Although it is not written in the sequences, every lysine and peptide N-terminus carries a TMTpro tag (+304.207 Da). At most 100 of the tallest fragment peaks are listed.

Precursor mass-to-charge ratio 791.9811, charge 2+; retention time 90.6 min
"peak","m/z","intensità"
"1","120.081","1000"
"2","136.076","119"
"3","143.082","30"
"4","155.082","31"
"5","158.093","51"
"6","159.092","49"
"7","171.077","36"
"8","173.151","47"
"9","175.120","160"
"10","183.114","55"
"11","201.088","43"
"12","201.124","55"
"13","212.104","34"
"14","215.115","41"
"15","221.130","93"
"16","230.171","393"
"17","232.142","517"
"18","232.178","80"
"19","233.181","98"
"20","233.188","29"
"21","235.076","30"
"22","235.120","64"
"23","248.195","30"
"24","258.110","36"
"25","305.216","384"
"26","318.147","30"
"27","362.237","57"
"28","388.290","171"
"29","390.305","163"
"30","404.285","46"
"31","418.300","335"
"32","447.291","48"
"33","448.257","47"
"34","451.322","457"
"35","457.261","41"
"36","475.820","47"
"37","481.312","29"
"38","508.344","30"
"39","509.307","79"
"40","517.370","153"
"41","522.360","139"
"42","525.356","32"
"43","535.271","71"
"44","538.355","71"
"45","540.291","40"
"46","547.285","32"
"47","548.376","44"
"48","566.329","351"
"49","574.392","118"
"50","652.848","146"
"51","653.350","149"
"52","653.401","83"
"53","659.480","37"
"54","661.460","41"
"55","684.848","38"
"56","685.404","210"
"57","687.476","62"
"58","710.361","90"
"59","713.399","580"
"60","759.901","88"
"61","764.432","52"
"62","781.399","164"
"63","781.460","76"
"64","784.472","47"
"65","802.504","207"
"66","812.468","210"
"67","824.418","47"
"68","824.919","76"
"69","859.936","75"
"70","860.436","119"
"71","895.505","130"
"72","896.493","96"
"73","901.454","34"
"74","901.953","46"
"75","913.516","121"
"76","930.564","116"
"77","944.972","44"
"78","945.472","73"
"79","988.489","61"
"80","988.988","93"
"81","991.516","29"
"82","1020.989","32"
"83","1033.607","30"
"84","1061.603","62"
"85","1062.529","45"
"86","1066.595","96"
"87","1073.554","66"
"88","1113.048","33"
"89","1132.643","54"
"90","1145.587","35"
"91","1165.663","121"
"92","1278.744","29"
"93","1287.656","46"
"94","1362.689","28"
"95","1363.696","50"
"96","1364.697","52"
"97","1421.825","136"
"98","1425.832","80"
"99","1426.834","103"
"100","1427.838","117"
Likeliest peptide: IVGLDQMAK
Confidence: 0.99
Chemical formula: C58[13C]14H125N13[15N]4O19S
Calculated monoisotopic mass: 1581.9409 Da
Error: +4.2 ppm
Share of listed intensity explained: 26%
Cleavages seen: 8 of 8
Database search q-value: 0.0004
Order taken from the database: none
Peaks accounted for: 305.22 = cleaved tag, 390.31 = a1, 418.30 = b1, 451.32 = y1, 517.37 = b2, 522.36 = y2, 574.39 = b3, 653.40 = y3, 659.48 = a4, 687.48 = b4, 764.43 = y4-17, 781.46 = y4, 802.50 = b5, 896.49 = y5, 930.56 = b6, 1033.61 = a7, 1061.60 = b7, 1066.60 = y7, 1132.64 = b8, 1165.66 = y8

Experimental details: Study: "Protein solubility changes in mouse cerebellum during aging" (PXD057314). Sample: Mus musculus. The study examines how protein solubility in mouse cerebellum changes with age, profiling soluble and insoluble (insolubilome) tissue fractions. Samples were pooled in one 18-plex TMT set, and each run is one basic pH reverse phase fraction of that pooled mix. The sample: run type: fraction series; material: cerebellum; fraction: 20. Proteins were proteolysed with trypsin. Instrument: Orbitrap Exploris 480, HCD.